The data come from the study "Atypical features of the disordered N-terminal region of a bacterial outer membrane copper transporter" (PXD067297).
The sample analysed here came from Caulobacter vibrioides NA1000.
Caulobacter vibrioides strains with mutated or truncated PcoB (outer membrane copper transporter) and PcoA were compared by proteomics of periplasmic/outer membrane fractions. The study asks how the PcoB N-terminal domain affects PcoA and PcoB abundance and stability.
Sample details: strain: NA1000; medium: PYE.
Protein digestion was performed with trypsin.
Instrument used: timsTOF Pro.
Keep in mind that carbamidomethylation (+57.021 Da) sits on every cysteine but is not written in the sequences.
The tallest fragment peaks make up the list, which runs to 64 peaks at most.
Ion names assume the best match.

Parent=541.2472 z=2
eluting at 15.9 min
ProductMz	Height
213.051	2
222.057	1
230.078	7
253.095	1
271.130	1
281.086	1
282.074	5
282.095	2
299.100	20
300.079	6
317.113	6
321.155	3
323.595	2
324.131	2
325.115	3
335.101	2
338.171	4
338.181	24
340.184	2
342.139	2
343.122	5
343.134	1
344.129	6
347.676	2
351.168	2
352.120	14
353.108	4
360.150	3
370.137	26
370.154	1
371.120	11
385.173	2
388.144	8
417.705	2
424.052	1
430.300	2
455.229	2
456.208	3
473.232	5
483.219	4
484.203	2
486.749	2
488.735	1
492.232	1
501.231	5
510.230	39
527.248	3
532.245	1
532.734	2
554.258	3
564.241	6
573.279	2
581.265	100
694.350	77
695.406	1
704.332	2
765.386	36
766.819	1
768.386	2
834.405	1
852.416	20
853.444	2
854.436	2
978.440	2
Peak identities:
338.18: y2 +YR
510.23: y4 +GD
581.27: y5 +A
694.35: y6 +I
347.68: y6^2
765.39: y7 +A
852.42: y8 +S
230.08: b2 +DN
317.11: b3 +S
388.14: b4 +A
501.23: b5 +I
321.16: y2-NH3
564.24: y5-NH3
834.41: y8-H2O
417.71: y8-H2O^2
213.05: b2-NH3
299.10: b3-H2O
300.08: b3-NH3
370.14: b4-H2O
371.12: b4-NH3
483.22: b5-H2O
484.20: b5-NH3
554.26: b6-H2O
360.15: a4
473.23: a5
532.25: precursor-H2O^2
532.73: precursor-NH3^2
Assignment: DNSAIAGDYR (near certain)
Share of listed intensity explained: 82%
Protein: TonB-dependent receptor (CCNA_00858, A0A0H3C6P3)
Species: Caulobacter vibrioides
Precursor neutral mass: 1080.480 Da